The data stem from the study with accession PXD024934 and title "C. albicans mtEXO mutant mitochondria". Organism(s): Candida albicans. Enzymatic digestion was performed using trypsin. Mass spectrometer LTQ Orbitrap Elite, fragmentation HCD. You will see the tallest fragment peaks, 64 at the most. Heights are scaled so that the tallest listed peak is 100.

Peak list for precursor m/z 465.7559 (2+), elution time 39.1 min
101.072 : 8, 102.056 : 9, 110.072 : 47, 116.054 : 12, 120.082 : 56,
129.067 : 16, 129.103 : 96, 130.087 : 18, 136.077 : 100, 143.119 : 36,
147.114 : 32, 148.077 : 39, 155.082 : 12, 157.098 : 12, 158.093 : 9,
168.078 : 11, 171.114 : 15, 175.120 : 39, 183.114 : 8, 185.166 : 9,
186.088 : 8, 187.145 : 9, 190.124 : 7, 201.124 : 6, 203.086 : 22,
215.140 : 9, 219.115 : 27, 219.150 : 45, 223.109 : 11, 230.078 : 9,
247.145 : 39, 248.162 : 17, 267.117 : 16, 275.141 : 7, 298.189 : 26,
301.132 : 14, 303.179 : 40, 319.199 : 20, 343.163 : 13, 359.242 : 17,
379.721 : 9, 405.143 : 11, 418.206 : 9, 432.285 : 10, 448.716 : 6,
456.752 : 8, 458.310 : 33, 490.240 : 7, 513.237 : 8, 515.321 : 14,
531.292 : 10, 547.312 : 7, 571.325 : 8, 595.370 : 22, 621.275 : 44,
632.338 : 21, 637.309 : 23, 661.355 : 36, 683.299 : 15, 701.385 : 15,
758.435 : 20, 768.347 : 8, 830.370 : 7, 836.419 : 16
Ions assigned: 303.179 = y2, 175.120 = y1, 632.338 = y5, 168.078 = b2-18, 531.292 = y4, 158.093 = a2, 418.206 = y3, 456.752 = p-18^2, 101.072 = a1, 186.088 = b2
Candidates, best first:
- QGITLDQR (90%)
Mods: none
Theoretical neutral mass: 929.4930 Da
Bonds covered: 6 of 7
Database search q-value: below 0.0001
Protein: Phospholipid scramblase (CAALFM_C504420WA, A0A1D8PNY1)
Position in protein: 304-311
Taxon: Candida albicans
Observed mass: 929.497 Da
Order not fixed by the main ion series: Q1-G2